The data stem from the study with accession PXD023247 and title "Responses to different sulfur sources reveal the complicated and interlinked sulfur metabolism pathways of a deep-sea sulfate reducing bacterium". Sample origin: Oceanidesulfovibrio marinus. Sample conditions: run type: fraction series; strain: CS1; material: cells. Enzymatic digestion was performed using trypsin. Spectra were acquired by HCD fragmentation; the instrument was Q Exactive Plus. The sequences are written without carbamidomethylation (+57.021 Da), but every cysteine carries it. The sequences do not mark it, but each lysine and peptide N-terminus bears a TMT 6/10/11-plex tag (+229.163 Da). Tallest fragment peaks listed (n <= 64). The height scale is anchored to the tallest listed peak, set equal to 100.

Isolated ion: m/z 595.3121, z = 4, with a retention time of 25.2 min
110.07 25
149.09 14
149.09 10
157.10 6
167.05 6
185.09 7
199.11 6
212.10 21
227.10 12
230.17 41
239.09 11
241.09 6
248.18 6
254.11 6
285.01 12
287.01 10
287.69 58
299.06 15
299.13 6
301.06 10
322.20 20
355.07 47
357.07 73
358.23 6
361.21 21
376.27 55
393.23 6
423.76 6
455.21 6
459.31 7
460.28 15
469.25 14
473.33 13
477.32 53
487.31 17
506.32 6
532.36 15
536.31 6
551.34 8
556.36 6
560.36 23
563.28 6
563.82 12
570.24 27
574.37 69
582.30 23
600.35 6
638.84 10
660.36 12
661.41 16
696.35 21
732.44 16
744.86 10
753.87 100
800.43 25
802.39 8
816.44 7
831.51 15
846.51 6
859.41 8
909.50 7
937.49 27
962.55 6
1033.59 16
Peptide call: QLEAEHPELDDPNSPTK
Posterior probability: 99%
Mods: only the fixed ones; Calculated mass: 2377.2167 Da; Error: +1.1 ppm; Explained intensity: 61%; Bonds covered: 13 of 16; Source protein: DNA ligase (ligA, A0ABX6ND56); Residues: 50-66; Species: Oceanidesulfovibrio marinus; Observed mass: 2377.219 Da
Ion assignments: 110.07 imm H | 157.10 int(SP-CO) | 185.09 int(SP) | 199.11 int(PT) | 212.10 int(PN) | 227.10 int(PE) | 230.17 cleaved tag | 287.69 y3^2+ | 299.13 int(PNS) | 322.20 y4-H2O^2+ | 358.23 b1 | 376.27 y1 | 455.21 int(PELD) | 459.31 y2-H2O | 469.25 b6^2+ | 477.32 y2 | 556.36 y3-H2O | 570.24 int(PELDD) | 574.37 y3 | 582.30 b8^2+ | 600.35 b3 | 638.84 b9^2+ | 661.41 y4 | 696.35 b10^2+ | 744.86 b11-H2O^2+ | 753.87 b11^2+ | 800.43 b5 | 802.39 b12^2+ | 859.41 b13^2+ | 909.50 a6 | 937.49 b6